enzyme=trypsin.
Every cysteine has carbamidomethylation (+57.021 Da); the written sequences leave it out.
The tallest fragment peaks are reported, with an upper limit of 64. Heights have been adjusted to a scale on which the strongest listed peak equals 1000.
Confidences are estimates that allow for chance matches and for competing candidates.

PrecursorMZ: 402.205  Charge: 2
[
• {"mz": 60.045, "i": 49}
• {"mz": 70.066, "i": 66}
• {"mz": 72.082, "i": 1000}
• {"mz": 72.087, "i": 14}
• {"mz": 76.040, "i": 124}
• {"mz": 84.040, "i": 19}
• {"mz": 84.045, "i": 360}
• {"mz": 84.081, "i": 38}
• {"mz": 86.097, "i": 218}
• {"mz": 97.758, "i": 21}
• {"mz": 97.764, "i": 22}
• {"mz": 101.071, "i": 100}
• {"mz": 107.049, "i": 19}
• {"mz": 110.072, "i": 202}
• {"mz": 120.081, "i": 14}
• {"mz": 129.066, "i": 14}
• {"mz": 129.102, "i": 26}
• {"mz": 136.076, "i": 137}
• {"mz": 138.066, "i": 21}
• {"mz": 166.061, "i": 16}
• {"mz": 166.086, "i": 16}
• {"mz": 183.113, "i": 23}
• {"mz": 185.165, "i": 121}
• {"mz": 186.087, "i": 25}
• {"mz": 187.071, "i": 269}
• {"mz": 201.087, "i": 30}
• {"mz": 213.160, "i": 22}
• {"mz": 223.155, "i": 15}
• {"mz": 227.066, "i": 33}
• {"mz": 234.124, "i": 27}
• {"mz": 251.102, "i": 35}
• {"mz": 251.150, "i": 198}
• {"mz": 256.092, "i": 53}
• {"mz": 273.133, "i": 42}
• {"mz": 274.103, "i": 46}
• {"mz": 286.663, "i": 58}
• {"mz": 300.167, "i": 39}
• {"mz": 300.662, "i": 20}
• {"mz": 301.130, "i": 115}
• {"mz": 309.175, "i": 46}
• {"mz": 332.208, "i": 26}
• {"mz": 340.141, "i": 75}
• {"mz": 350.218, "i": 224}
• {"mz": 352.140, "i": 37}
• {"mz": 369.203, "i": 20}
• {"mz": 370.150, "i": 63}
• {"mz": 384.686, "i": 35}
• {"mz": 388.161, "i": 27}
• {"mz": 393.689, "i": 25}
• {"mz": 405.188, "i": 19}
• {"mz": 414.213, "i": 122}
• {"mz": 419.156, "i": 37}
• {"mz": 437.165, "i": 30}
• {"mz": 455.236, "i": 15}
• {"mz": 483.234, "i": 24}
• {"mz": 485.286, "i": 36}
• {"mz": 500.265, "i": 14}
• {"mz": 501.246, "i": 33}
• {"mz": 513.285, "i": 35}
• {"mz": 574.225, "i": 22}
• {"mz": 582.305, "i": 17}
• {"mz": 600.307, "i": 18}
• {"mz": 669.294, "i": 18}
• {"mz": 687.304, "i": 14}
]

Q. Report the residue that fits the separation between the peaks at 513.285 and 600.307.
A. The gap is 87.022, which matches serine (S), residue mass 87.032.

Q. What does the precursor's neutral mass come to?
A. Multiplying (m/z − 1.00728) by 2 gives a neutral mass of 802.395 Da.

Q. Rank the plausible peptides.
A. VLHYSQG 98%

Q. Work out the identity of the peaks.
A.
72.082,immonium V
84.045,immonium Q-NH3
187.071,y2-NH3
350.218,b3
86.097,immonium L/I
110.072,immonium H
251.150,int. LH
136.076,immonium Y
76.040,y1
414.213,int. LHY
185.165,a2
301.130,int. HY
101.071,immonium Q
370.150,int. HYS-H2O
60.045,immonium S
274.103,y3-NH3
273.133,int. HY-CO
485.286,a4
513.285,b4
251.102,int. YS
501.246,int. LHYS
437.165,y4-NH3
388.161,int. HYS
332.208,b3-H2O
393.689,p-NH3^2
186.087,y2-H2O
574.225,y5-NH3
213.160,b2
300.662,b5^2
600.307,b5
582.305,b5-H2O
223.155,int. LH-CO
687.304,y6-NH3

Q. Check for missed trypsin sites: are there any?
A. No site was missed.

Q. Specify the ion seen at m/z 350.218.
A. The ion b3 gives the peak at m/z 350.218; it corresponds to the first 3 residues (VLH), charge 1+.

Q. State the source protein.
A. Protein mono-ADP-ribosyltransferase PARP4 (PARP4, Q9UKK3), residues 1718 to 1724.